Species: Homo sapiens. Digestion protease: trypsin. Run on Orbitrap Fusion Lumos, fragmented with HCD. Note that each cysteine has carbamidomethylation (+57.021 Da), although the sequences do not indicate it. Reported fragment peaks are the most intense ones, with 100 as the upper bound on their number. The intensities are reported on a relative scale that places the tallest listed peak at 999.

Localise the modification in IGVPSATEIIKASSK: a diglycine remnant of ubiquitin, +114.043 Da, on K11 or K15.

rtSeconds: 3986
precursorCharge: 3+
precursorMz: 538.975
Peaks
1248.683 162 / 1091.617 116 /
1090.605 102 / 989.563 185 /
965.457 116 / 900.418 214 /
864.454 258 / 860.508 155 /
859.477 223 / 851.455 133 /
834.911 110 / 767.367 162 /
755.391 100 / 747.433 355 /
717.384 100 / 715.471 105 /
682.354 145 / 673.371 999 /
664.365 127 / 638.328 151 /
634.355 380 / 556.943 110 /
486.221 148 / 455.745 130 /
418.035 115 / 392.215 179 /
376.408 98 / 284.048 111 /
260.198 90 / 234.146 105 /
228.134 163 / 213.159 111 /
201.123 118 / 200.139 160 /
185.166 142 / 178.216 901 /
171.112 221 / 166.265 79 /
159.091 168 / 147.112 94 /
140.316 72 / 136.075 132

Judged by y1 at 147.112, y2 at 234.146 and y4 at 392.215, the fit is to K11 and not to K15. The site is K11, and the peptide is written IGVPSATEIIK(gg)ASSK.

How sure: very high
Fragment assignments:
ion	m/z
y12++	673.37
y5	634.36
y6	747.43
b2	171.11
y8	989.56
y4	392.22
y11	1248.68
y7	860.51
int. PSATE	486.22
y12-H2O++	664.37
y9 iso1	1091.62
y2	234.15
y9	1090.61
b8	755.39
y1	147.11